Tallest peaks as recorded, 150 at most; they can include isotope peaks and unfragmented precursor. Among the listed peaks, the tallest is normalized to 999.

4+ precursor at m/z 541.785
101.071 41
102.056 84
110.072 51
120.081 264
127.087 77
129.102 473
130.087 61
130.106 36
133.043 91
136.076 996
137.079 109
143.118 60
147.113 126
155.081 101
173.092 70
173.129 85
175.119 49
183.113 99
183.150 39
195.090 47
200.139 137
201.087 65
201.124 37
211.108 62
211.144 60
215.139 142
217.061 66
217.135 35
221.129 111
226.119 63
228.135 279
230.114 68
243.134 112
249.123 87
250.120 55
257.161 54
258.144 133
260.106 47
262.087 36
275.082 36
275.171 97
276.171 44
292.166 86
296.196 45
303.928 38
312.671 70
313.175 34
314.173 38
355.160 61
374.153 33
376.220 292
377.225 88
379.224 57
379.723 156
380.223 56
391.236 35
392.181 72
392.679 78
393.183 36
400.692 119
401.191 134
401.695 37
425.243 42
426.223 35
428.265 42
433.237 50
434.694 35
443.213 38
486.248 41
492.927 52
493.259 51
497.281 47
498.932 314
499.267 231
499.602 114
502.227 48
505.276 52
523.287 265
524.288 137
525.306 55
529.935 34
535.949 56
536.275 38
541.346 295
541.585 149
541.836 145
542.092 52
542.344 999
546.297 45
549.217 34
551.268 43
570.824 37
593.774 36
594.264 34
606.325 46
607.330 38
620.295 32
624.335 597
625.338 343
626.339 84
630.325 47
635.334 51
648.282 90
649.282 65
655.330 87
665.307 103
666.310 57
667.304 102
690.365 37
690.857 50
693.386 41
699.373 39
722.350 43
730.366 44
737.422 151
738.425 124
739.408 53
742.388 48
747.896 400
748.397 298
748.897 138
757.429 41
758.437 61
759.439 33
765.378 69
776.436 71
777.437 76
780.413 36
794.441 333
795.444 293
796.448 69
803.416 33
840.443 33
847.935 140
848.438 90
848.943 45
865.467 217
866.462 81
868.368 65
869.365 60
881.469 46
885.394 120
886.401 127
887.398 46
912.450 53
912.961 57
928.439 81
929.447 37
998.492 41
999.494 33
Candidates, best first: {"INLEAEPQEFKPIGTAHNR": "99%"}
Mods: none
Monoisotopic mass: 2163.1073 Da
Matched intensity: 27%
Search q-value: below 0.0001
Source protein: PDZ and LIM domain protein 3 (Pdlim3, O70209)
Species: Mus musculus
Order not fixed by the main ion series: I1-N2, A5-E6, P12-I13, G14-A16, H17-N18
Assignments: 101.071 = imm Q; 102.056 = imm E; 110.072 = imm H; 120.081 = imm F; 175.119 = y1; 200.139 = a2; 211.108 = b2-17; 228.135 = b2; 230.114 = int(GTA); 314.173 = int(LEA); 355.160 = int(EPQ); 426.223 = y3; 433.237 = y8^2; 443.213 = int(LEAE); 497.281 = y9^2; 498.932 = y13^3; 499.267 = y13^3+i; 499.602 = y13^3+2i; 502.227 = int(PQEF); 523.287 = b5-18; 524.288 = b5-18+i; 570.824 = y10^2; 630.325 = int(PQEFK); 635.334 = y11^2; 655.330 = y6; 690.365 = y12-18^2; 690.857 = y12-17^2; 699.373 = y12^2; 747.896 = y13^2; 748.397 = y13^2+i; 748.897 = y13^2+2i; 803.416 = y14-18^2; 847.935 = y15^2; 848.438 = y15^2+i; 848.943 = y15^2+2i; 865.467 = y8; 912.450 = y16^2

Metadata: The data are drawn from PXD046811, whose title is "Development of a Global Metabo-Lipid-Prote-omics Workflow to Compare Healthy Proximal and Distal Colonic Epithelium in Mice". The sample was taken from Mus musculus. Experimental condition: genotype: wild type; health: healthy. Digest: trypsin. Spectra were recorded on Q Exactive HF-X using HCD fragmentation.